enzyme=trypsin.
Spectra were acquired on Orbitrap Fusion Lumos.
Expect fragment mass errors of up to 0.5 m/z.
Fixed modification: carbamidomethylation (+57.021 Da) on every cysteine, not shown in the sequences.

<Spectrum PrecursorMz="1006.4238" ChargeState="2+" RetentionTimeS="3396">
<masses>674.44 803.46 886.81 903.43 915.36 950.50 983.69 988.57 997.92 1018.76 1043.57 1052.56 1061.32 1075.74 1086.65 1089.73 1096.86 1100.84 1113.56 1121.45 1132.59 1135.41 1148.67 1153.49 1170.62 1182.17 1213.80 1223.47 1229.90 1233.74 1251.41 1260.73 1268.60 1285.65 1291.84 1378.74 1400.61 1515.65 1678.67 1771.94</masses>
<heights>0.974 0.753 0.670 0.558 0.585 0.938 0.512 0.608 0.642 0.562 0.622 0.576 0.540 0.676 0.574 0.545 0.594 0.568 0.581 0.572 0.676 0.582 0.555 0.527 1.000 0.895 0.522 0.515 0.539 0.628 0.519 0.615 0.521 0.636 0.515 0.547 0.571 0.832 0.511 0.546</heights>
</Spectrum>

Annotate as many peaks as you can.
674.44 [y6], 803.46 [y7 +E], 950.50 [y8 +F], 1113.56 [y9 +Y], 1170.62 [y10 +G], 1285.65 [y11 +D], 1400.61 [y12 +D], 1515.65 [y13 +D], 1678.67 [y14 +Y]

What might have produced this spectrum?
IGYYDDDGYFEPSPSMR
Reliability: 99%

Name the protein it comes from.
Vitamin D3 hydroxylase-associated protein-like (LOC110086550, A0ABM5G7Q6), residues 334 to 350; the same sequence is also encoded elsewhere (other genes: 2).

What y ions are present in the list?
y6, y7, y8, y9, y10, y11, y12, y13 and y14.

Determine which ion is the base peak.
What appears at m/z 1170.62 is y10, namely the last 10 residues (GYFEPSPSMR), charge 1+.